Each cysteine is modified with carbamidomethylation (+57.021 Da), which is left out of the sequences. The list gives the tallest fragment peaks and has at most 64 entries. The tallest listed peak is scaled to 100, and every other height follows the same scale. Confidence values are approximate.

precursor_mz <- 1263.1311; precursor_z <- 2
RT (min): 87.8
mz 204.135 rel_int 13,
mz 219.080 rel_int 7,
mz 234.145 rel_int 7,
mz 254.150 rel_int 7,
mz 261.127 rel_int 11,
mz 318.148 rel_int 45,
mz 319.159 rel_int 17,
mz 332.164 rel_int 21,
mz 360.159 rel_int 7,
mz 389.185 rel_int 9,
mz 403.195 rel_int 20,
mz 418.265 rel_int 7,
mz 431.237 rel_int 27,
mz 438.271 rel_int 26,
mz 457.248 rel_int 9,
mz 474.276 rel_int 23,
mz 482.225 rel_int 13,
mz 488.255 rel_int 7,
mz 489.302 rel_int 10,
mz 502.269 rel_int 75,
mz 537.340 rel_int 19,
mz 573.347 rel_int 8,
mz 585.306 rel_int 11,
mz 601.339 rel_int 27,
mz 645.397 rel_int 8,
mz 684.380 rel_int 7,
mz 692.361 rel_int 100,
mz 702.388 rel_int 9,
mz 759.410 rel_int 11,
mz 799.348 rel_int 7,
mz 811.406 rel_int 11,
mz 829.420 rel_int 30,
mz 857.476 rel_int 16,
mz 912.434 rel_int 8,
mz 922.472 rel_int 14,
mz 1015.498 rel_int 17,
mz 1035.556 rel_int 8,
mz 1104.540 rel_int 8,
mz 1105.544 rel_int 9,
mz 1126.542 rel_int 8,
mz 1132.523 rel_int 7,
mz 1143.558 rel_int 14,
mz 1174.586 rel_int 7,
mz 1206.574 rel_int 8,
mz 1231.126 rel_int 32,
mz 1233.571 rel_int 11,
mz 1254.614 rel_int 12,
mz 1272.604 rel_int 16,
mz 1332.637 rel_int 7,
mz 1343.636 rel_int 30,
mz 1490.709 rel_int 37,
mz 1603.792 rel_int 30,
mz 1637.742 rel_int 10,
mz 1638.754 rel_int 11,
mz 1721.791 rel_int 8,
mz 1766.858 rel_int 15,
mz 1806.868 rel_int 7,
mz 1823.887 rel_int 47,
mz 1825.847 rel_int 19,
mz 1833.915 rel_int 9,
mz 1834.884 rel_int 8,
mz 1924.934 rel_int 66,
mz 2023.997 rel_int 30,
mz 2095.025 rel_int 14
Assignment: VAM[+15.9949]LAVTGYLFAEQWHPLYDGK
Assignment confidence: 99%
Other contenders: none
Modifications: oxidation on M3
Formula: C119H173N27O32S
Monoisotopic mass: 2524.2461 Da
Error: +0.6 ppm
Share of listed intensity explained: 80%
From protein: Light harvesting complex protein (LHCP29, D7FPU8)
Location: 84-105
Species: Ectocarpus siliculosus
Annotated peaks:
mz,ion
204.135,y2
319.159,y3
482.225,y4
692.361,y6
829.420,y7
1015.498,y8
1143.558,y9
1272.604,y10
1343.636,y11
1490.709,y12
1603.792,y13
1766.858,y14
1823.887,y15
912.434,y15++
1924.934,y16
2023.997,y17
2095.025,y18
318.148,b3
431.237,b4
502.269,b5
601.339,b6
702.388,b7
759.410,b8
922.472,b9
1035.556,b10
1833.915,b16
811.406,y7-H2O
1126.542,y9-NH3
1806.868,y15-NH3
254.150,b3-CH4SO
438.271,b5-CH4SO
537.340,b6-CH4SO
684.380,b7-H2O
474.276,a5
573.347,a6
1231.126,prec-CH4SO++
1254.614,prec-NH3++
219.080,int(AM[+15.9949])
261.127,int(M[+15.9949]L)
332.164,int(AM[+15.9949]L)

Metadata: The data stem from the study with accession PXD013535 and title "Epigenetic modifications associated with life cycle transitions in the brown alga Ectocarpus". The analysed material came from Ectocarpus siliculosus. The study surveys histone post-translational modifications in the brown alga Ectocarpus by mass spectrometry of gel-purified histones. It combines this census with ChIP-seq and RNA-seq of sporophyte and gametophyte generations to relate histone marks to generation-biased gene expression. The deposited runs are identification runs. Sample details: strain: Ec32; material: histones from isolated nuclei; extract: acid-extracted histones, SDS-PAGE gel band, protease digest. The peptides result from digestion with trypsin. Precursors were fragmented using HCD; instrument: Q Exactive HF-X.